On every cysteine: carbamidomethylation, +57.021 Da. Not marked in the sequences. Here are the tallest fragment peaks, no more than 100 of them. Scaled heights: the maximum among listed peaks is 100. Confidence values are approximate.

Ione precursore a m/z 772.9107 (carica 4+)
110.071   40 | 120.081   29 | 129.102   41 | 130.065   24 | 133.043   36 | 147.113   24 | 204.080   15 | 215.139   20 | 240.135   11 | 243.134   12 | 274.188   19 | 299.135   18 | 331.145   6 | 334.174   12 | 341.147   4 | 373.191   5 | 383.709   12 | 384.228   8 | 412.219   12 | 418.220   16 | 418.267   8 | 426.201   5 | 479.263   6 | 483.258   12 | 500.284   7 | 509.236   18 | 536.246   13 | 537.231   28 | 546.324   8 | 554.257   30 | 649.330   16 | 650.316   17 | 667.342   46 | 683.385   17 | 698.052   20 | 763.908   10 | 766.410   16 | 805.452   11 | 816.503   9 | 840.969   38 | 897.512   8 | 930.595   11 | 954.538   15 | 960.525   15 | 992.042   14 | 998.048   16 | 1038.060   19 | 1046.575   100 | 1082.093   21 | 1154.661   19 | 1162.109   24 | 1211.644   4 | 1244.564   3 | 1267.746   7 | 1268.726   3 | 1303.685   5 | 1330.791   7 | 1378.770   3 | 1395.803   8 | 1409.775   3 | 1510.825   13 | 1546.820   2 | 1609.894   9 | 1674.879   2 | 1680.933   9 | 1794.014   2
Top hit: QGN[Deamidated]GPVLVCAPSNIAVDQLTEKIHQTGLK (prob. 99%)
Explained intensity: 73%
Bond coverage: 18 of 28
Protein: Regulator of nonsense transcripts 1 (UPF1, Q92900)
Location: 523-551
Precursor neutral mass: 3087.614 Da
Stretches of unproven order: Q1-V6, T20-I23, T26-L28
Ions assigned:
- 110.071: imm. H
- 129.102: y1-H2O
- 133.043: imm. C(cam)
- 147.113: y1
- 215.139: int. LT
- 299.135: int. PSN
- 331.145: int. VCA
- 373.191: int. LVC
- 412.219: int. PSNI
- 418.267: y4
- 483.258: int. PSNIA
- 536.246: b6-H2O
- 537.231: b6-NH3
- 546.324: y5
- 554.257: b6
- 649.330: b7-H2O
- 650.316: b7-NH3
- 667.342: b7
- 683.385: y6
- 698.052: y19+++
- 766.410: b8
- 805.452: y14++
- 840.969: y15++
- 897.512: y16++
- 954.538: y17++
- 998.048: y18++
- 1038.060: y19-NH3++
- 1046.575: y19++
- 1082.093: y20++
- 1154.661: y10
- 1162.109: y21++
- 1211.644: y22++
- 1267.746: y11
- 1378.770: y12-NH3
- 1395.803: y12
- 1510.825: y13
- 1609.894: y14
- 1680.933: y15
- 1794.014: y16

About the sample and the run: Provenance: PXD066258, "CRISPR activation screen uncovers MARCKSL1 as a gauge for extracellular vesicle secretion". organism=Homo sapiens. Digestion was done with trypsin. Fragmentation | HCD.